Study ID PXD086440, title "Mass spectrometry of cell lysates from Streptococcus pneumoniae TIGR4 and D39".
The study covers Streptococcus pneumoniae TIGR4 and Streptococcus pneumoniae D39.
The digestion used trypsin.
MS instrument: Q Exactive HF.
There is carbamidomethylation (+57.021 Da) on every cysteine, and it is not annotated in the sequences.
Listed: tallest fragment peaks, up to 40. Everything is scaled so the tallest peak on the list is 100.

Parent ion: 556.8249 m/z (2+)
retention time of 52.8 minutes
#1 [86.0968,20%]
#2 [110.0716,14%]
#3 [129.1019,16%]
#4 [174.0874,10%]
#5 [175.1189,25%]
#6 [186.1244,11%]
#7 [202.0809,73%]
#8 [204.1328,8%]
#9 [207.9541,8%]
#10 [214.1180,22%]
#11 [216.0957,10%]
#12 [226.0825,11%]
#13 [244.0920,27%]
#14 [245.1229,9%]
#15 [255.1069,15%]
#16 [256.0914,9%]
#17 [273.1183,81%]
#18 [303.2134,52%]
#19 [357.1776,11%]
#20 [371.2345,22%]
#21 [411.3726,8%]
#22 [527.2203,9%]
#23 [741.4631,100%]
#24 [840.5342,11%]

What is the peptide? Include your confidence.
NSAVPLLDKR, 0.99

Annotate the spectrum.
741.4631 (y6); 273.1183 (b3); 202.0809 (b2); 303.2134 (y2); 175.1189 (y1); 371.2345 (y6++); 86.0968 (imm. L/I); 255.1069 (b3-H2O); 840.5342 (y7); 174.0874 (a2); 245.1229 (a3); 256.0914 (b3-NH3)